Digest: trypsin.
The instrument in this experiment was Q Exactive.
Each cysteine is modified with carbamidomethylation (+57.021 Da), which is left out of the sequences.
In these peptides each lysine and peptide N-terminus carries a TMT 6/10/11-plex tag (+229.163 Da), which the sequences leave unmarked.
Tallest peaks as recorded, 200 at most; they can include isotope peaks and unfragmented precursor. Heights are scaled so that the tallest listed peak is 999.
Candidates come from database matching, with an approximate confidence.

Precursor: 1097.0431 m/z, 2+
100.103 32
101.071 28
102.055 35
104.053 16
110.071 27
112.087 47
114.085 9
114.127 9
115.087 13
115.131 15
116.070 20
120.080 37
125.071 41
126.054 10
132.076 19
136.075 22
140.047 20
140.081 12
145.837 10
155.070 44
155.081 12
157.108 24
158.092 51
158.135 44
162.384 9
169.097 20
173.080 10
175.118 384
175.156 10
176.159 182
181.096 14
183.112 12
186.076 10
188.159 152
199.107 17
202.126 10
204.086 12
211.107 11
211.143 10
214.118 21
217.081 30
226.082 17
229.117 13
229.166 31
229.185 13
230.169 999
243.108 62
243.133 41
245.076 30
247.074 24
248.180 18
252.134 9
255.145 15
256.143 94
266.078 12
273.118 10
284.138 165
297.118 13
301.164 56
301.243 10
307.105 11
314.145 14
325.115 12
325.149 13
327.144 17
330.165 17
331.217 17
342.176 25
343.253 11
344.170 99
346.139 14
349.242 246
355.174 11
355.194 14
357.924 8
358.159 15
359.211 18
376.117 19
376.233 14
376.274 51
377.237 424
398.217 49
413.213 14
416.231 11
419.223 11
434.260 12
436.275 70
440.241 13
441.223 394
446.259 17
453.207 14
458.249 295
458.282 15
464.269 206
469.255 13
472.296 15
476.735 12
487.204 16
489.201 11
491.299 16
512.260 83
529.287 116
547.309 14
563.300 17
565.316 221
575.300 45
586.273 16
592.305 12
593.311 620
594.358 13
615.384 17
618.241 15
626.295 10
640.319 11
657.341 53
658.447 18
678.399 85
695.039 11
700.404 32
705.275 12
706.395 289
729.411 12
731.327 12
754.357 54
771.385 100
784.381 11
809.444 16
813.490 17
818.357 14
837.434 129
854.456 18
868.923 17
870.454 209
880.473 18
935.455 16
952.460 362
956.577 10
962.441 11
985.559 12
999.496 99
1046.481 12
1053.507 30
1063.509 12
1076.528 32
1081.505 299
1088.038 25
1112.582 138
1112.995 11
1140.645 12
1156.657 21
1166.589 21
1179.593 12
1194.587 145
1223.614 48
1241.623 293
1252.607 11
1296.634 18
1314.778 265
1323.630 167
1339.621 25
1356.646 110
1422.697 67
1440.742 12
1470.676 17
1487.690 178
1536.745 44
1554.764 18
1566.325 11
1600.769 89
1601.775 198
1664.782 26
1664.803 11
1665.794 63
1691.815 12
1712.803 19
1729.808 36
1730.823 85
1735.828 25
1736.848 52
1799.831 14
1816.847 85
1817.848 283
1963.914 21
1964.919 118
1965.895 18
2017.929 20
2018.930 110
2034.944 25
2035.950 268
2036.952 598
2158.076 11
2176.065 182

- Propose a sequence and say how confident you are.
  FSEIMDEIEVNQAPWR
P(correct): 0.99

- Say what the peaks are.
  101.07 = imm(Q); 102.06 = imm(E); 104.05 = imm(M); 112.09 = imm(R-NH3); 120.08 = imm(F); 157.11 = y(1)-H2O; 158.09 = y(1)-NH3; 169.10 = internal AP; 175.12 = y(1); 211.11 = internal EV-H2O; 214.12 = internal VN; 217.08 = internal SE; 229.12 = internal EV; 230.17 = cleaved tag; 243.11 = internal NQ; 243.13 = internal EI; 245.08 = internal DE; 247.07 = internal MD; 256.14 = internal PW-CO; 284.14 = internal PW; 314.15 = internal NQA; 330.17 = internal SEI; 342.18 = internal VNQ; 344.17 = y(2)-NH3; 349.24 = a(1); 355.17 = internal APW; 358.16 = internal DEI; 376.12 = internal MDE; 377.24 = b(1); 413.21 = internal VNQA; 436.28 = a(2); 440.24 = y(3)-H2O; 441.22 = y(3)-NH3; 446.26 = b(2)-H2O; 458.25 = y(3); 464.27 = b(2); 487.20 = internal DEIE; 489.20 = internal EIMD; 512.26 = y(4)-NH3; 529.29 = y(4); 565.32 = a(3); 575.30 = b(3)-H2O; 593.31 = b(3); 640.32 = y(5)-NH3; 657.34 = y(5); 678.40 = a(4); 706.40 = b(4); 754.36 = y(6)-NH3; 771.39 = y(6); 809.44 = a(5); 837.43 = b(5); 870.45 = y(7); 952.46 = b(6); 999.50 = y(8); 1053.51 = a(7); 1081.51 = b(7); 1088.04 = prec-H2O^2+; 1112.58 = y(9); 1166.59 = a(8); 1194.59 = b(8); 1223.61 = y(10)-H2O; 1241.62 = y(10); 1323.63 = b(9); 1339.62 = y(11)-NH3; 1356.65 = y(11); 1422.70 = b(10); 1470.68 = y(12)-NH3; 1487.69 = y(12); 1536.75 = b(11); 1600.77 = y(13); 1664.80 = b(12); 1712.80 = y(14)-NH3; 1729.81 = y(14); 1735.83 = b(13); 1799.83 = y(15)-NH3; 1816.85 = y(15)